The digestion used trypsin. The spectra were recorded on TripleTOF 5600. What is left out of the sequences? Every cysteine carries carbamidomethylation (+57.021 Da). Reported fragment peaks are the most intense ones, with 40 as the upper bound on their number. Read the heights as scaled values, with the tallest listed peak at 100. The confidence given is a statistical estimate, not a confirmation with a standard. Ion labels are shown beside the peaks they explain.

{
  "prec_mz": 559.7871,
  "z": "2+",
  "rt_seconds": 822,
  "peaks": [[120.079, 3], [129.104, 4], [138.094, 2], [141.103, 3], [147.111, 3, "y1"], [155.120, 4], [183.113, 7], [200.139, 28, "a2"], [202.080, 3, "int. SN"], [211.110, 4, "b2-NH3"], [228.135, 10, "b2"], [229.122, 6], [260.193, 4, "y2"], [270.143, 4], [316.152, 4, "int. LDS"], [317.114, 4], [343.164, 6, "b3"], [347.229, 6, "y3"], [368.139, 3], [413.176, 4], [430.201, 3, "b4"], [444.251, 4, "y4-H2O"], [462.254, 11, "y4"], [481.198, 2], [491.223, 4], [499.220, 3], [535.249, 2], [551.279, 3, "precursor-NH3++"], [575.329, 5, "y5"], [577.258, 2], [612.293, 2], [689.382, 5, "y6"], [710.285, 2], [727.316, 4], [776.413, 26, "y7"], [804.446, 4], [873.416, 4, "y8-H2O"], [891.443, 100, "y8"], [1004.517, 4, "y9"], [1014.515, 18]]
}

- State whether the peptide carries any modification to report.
  Modifications to report: none.

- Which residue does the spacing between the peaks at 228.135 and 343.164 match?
  It works out to 115.029, which fits aspartate (D) (residue mass 115.027).

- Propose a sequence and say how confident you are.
  #1 NLDSNIDSLK 99%

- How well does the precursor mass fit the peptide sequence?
  Expected m/z 559.7880; deviation -1.7 ppm.

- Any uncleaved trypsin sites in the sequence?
  No missed sites.